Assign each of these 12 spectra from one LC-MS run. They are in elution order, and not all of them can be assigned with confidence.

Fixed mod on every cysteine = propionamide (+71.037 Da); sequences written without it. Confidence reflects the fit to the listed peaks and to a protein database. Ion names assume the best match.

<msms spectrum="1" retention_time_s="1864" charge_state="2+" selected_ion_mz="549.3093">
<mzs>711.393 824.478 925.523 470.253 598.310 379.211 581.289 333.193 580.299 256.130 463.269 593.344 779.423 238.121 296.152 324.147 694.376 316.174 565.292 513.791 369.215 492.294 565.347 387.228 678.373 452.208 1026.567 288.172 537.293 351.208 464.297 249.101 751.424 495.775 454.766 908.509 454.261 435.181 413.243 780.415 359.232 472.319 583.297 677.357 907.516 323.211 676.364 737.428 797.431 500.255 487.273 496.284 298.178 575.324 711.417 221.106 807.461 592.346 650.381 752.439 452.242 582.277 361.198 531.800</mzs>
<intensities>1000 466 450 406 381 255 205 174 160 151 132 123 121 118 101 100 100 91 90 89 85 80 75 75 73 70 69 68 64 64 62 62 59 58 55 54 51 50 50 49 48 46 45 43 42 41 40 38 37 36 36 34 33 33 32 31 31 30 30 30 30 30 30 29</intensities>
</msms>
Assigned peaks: 256.130 b3-H2O, 296.152 internal-HW-CO, 324.147 internal-HW, 333.193 y2, 359.232 a4, 369.215 b4-H2O, 379.211 internal-LQH, 387.228 b4, 452.208 internal-QHW, 452.242 y3-H2O, 454.261 y7-H2O^2+, 454.766 y7-H2O^2+ M+1, 463.269 y7^2+, 470.253 y3, 492.294 internal-ILQH, 513.791 y8^2+, 565.292 internal-LQHW, 580.299 y4-H2O, 581.289 y4-NH3, 598.310 y4, 694.376 y5-NH3, 711.393 y5, 807.461 y6-NH3, 824.478 y6, 907.516 y7-H2O, 908.509 y7-NH3, 925.523 y7, 1026.567 y8
Matches:
1. ATTILQHWK (almost certain)
Mass error: +1.0 ppm
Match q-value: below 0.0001

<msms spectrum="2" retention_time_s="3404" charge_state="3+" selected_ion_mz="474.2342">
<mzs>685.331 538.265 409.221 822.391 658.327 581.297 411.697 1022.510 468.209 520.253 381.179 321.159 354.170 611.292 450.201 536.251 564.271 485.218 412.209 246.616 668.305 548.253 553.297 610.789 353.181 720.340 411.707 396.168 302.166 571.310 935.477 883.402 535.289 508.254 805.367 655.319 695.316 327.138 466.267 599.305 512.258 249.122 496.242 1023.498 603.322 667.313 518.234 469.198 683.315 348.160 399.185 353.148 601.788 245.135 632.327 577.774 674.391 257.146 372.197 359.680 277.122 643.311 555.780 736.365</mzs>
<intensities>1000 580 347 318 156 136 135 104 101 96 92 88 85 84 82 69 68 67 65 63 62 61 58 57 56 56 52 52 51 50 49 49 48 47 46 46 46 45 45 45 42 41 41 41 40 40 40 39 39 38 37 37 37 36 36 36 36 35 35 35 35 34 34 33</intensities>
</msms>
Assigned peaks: 321.159 y2-NH3, 359.680 b7-H2O^2+, 381.179 b4-H2O, 399.185 b4, 409.221 y3, 411.697 y6^2+, 468.209 b5-H2O, 485.218 internal-HFEA, 520.253 y4-H2O, 538.265 y4, 571.310 a6, 581.297 b6-H2O, 599.305 b6, 668.305 y5-NH3, 685.331 y5, 736.365 b7, 805.367 y6-NH3, 822.391 y6, 935.477 y7, 1022.510 y8
Matches:
1. DIT(-18.01)SSIHFEAYR (about even)
2. DITS(-18.01)SIHFEAYR (less likely)
3. D(-18.01)ITSSIHFEAYR (less likely)

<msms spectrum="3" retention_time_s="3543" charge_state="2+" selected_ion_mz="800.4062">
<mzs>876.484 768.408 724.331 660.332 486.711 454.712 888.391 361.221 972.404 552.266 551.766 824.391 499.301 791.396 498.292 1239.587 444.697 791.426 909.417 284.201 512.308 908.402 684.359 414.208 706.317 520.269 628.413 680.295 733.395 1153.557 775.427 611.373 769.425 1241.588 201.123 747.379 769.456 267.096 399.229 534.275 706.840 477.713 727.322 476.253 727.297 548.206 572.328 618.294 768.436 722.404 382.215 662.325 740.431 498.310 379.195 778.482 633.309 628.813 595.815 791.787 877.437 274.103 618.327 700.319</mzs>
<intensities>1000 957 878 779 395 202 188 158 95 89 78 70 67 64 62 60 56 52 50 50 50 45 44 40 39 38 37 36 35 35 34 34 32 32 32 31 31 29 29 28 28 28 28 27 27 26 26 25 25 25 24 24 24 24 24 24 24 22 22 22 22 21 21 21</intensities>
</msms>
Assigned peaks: 284.201 b3, 361.221 y3, 476.253 y4, 486.711 y9-NH3^2+, 498.292 b5, 551.766 y10^2+, 552.266 y10^2+ M+1, 611.373 b6, 706.317 y6, 706.840 y13-NH3^2+, 722.404 b7-H2O, 740.431 b7, 768.408 parent-CH4SO^2+, 791.396 parent-H2O^2+, 876.484 b9-H2O, 972.404 y9-NH3, 1153.557 y11-CH4SO, 1239.587 b12
Matches:
1. AVLVDLEPGT(-18.01)M(+15.99)DSVR (more likely than not)
2. AVLVDLEPGTM(+15.99)D(-18.01)SVR (less likely)

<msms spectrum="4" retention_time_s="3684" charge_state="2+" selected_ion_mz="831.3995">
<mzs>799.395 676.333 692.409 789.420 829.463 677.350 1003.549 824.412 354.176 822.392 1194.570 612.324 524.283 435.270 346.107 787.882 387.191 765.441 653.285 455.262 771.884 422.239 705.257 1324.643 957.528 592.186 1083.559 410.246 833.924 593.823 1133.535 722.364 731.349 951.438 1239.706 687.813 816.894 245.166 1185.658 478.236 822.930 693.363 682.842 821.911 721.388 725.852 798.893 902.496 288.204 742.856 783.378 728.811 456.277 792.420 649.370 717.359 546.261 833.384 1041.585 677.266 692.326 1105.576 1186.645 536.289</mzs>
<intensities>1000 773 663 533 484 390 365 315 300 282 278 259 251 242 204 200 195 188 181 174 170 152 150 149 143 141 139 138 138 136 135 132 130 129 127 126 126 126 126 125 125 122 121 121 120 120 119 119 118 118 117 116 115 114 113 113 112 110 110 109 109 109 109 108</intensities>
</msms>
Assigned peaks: 288.204 y2, 346.107 b3, 435.270 y3, 592.186 b5, 677.266 a6, 692.409 y6, 705.257 b6, 822.392 parent-H2O^2+, 829.463 y7, 957.528 y8, 1185.658 y10
Matches:
1. (+27.99)-GEMMDLQHGSLFLR (more likely than not)

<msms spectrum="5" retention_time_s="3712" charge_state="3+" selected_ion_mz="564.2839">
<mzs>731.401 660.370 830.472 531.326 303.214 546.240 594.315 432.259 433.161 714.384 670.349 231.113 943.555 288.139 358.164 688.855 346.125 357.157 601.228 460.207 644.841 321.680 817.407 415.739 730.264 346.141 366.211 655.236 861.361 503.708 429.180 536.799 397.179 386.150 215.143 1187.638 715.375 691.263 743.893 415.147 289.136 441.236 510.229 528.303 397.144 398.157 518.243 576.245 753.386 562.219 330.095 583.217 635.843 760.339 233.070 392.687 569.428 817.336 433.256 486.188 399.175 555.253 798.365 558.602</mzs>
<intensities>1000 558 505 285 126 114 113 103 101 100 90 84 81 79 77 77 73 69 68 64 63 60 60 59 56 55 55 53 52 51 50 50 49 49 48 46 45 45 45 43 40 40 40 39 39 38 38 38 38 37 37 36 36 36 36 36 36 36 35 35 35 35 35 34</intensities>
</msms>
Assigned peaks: 288.139 a3, 303.214 y2, 321.680 y5-H2O^2+, 346.125 internal-TDE, 346.141 internal-Q(-17.03)FS, 366.211 y6^2+, 415.739 y7^2+, 432.259 y3, 531.326 y4, 536.799 y9^2+, 558.602 parent-NH3^3+, 594.315 y10^2+, 601.228 b6-H2O, 635.843 y11-H2O^2+, 644.841 y11^2+, 660.370 y5, 714.384 y6-NH3, 730.264 b7-H2O, 731.401 y6, 753.386 y13-NH3^2+, 817.407 y14^2+, 830.472 y7, 861.361 b8, 943.555 y8, 1187.638 y10
Matches:
1. GQ(-17.03)FSTDELVAEVEKR (more likely than not)

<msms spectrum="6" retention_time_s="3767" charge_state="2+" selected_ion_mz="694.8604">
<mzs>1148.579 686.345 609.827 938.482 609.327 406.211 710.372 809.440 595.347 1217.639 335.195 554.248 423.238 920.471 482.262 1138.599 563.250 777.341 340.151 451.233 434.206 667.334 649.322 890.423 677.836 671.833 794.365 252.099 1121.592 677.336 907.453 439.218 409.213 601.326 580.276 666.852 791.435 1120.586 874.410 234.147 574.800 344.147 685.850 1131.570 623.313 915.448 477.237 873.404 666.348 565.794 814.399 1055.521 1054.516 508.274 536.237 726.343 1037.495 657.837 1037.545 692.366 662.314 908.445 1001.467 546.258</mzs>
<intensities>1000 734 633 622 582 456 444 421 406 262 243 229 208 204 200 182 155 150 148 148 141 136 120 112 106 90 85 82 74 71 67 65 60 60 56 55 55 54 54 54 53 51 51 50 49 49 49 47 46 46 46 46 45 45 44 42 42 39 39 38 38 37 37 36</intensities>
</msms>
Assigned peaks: 234.147 y2, 252.099 b3-NH3, 335.195 y3, 344.147 internal-EVD, 423.238 a5, 434.206 b5-NH3, 451.233 b5, 477.237 internal-DLFT, 482.262 y4, 508.274 internal-PT(-18.01)VEV, 563.250 b6-NH3, 580.276 b6, 595.347 y5, 609.327 y11^2+, 609.827 y11^2+ M+1, 657.837 y12-NH3^2+, 662.314 b7-NH3, 666.348 y12^2+, 666.852 y12^2+ M+1, 685.850 parent-H2O^2+, 686.345 parent-NH3^2+, 692.366 y6-H2O, 710.372 y6, 777.341 b8-NH3, 791.435 y7-H2O, 794.365 b8, 809.440 y7, 890.423 b9-NH3, 907.453 b9, 920.471 y8-H2O, 938.482 y8, 1037.495 b10-NH3, 1037.545 y9, 1054.516 b10, 1055.521 b10 M+1, 1120.586 y10, 1121.592 y10 M+1, 1217.639 y11
Matches:
1. GNPT(-18.01)VEVDLFTSK (more likely than not)

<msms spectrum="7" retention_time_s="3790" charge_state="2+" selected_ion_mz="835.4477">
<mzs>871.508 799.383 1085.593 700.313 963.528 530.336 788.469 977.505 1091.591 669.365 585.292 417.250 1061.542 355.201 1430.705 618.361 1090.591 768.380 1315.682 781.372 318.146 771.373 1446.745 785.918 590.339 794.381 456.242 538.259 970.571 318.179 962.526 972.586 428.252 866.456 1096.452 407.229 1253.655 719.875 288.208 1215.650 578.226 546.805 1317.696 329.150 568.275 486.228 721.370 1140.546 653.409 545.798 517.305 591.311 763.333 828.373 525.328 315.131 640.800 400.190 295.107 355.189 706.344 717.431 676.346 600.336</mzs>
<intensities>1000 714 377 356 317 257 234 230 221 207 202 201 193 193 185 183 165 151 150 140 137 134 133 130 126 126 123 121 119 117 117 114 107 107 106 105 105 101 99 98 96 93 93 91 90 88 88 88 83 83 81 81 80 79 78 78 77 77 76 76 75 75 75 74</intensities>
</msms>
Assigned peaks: no ion series assigned
Matches: no reliable match

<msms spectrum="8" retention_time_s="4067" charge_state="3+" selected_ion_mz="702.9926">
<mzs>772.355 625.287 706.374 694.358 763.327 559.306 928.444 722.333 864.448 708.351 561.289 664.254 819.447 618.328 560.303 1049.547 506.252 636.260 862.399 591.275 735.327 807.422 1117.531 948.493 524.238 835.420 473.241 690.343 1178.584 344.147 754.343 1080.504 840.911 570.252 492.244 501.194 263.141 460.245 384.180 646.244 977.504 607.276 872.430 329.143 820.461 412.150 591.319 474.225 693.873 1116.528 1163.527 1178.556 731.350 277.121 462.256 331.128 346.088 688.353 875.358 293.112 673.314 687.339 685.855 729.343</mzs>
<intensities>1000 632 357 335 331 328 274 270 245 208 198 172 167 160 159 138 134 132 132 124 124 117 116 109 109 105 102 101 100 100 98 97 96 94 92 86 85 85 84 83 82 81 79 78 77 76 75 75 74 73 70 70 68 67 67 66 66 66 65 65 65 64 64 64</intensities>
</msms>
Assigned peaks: 329.143 internal-AGAE, 501.194 b6, 524.238 y4, 561.289 y5-CH4SO, 607.276 y5-H2O, 625.287 y5, 636.260 a7, 646.244 b7-H2O, 664.254 b7, 708.351 y6-CH4SO, 735.327 a8, 754.343 y6-H2O, 763.327 b8, 772.355 y6, 807.422 y7-CH4SO, 862.399 b9, 864.448 y8-CH4SO, 928.444 y8, 1116.528 y10
Matches:
1. GDAGAEYVVESTGVFTTM(+15.99)EK (highly likely)
Mass error: +4.6 ppm
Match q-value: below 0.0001

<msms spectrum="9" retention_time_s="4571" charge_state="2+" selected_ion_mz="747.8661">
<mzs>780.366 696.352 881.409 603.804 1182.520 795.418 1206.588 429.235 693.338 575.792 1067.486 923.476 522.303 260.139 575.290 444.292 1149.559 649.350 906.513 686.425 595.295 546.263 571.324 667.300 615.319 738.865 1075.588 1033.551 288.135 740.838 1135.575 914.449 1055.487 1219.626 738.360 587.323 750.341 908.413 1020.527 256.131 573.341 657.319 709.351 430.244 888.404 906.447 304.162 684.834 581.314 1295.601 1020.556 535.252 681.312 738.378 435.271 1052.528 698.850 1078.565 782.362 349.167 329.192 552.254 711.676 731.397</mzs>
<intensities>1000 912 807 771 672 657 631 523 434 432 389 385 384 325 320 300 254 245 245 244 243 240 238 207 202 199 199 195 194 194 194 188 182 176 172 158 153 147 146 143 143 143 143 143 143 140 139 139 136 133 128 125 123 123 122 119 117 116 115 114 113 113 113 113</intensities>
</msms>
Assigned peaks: 260.139 a2, 288.135 b2, 435.271 y3, 522.303 y4, 575.290 y9^2+, 575.792 y9^2+ M+1, 595.295 y10-NH3^2+, 603.804 y10^2+, 696.352 y5, 738.360 parent-H2O^2+, 738.865 parent-H2O^2+ M+1, 780.366 b7-H2O, 795.418 y6, 906.447 y7-NH3, 923.476 y7, 1052.528 y8, 1149.559 y9, 1206.588 y10
Matches:
1. TWGPEQVCSFLR with an M+1 precursor (almost certain)
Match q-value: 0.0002

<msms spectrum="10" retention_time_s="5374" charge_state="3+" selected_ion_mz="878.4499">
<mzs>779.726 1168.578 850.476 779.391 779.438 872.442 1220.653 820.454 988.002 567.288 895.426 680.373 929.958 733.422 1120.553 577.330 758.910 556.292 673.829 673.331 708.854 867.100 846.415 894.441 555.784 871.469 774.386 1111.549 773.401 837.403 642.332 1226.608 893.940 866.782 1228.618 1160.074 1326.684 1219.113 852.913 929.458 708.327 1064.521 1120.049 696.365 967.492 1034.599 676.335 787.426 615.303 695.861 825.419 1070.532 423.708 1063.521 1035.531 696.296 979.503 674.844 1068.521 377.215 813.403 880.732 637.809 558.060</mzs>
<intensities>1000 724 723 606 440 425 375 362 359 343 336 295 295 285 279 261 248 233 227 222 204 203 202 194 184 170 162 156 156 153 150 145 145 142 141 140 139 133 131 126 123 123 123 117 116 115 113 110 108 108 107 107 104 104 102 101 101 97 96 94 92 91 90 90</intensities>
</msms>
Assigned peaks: 377.215 b4-H2O, 577.330 y5, 695.861 b13-NH3^2+, 696.365 b13-NH3^2+ M+1, 733.422 y7, 774.386 b15-H2O^2+, 779.391 y22^3+, 779.726 y22^3+ M+1, 820.454 y8, 825.419 b16-NH3^2+, 872.442 parent-H2O^3+, 967.492 y9, 979.503 y19-NH3^2+, 988.002 y19^2+, 1070.532 b21-H2O^2+, 1111.549 y21-NH3^2+, 1120.049 y21^2+, 1120.553 y21^2+ M+1, 1160.074 y22-NH3^2+, 1168.578 y22^2+, 1219.113 y23^2+, 1226.608 y12
Matches:
1. LT(-18.01)TPTYGDLNHLVSATM(+15.99)SGVTTSLR (less likely)
2. LTT(-18.01)PTYGDLNHLVSATM(+15.99)SGVTTSLR (less likely)

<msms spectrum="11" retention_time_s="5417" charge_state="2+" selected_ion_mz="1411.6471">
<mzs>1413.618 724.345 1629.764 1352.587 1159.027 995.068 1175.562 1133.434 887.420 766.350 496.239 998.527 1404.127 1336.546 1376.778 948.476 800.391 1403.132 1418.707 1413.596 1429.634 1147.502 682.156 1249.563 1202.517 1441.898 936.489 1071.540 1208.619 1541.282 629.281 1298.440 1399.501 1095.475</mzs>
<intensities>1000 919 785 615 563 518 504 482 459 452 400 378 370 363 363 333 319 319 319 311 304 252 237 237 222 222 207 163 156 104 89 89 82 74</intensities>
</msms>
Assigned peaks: 496.239 y3, 724.345 y5, 800.391 b7, 887.420 y6, 1071.540 y8, 1403.132 parent-NH3^2+, 1429.634 y11, 1629.764 y13
Matches:
1. QLVENTDETYSIDNEALYDICFR (highly likely)
Mass error: +1.6 ppm
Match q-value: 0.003

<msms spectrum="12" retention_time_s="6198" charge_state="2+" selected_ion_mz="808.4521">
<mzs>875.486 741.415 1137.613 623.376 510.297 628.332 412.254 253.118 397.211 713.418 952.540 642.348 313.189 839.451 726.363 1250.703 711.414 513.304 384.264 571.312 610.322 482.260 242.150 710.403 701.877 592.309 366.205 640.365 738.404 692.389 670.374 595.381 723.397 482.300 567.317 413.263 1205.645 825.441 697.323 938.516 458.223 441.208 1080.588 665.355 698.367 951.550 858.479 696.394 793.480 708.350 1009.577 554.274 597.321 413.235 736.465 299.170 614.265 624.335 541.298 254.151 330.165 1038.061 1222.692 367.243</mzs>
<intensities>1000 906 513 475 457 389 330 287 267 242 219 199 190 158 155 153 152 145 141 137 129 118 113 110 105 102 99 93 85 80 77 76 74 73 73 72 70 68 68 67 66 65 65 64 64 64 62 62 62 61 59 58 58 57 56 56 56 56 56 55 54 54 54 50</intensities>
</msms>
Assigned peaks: 242.150 b3, 253.118 y2, 313.189 b4, 330.165 internal-TDI, 366.205 y3, 384.264 a5, 397.211 internal-PLGE, 412.254 b5, 510.297 internal-PLGEI, 513.304 b6, 610.322 b7-H2O, 623.376 internal-PLGEII, 628.332 b7, 665.355 y6, 713.418 a8, 723.397 b8-H2O, 741.415 b8, 875.486 y8, 951.550 b10, 1137.613 b12, 1250.703 b13
Matches:
1. GIAAVTDIPLGEIISF (almost certain)
Mass error: +1.7 ppm
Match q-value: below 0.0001

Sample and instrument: Organism: Homo sapiens. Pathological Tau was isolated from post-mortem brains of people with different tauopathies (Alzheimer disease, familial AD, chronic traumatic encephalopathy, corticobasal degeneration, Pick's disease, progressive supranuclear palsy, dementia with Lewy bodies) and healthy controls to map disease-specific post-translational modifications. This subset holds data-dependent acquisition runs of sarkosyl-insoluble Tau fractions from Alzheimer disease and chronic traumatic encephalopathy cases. Sample conditions: material: cerebral cortex; clinical group: chronic traumatic encephalopathy; extract: sarkosyl-insoluble fraction. The protease used was trypsin. Spectra were acquired on timsTOF Pro.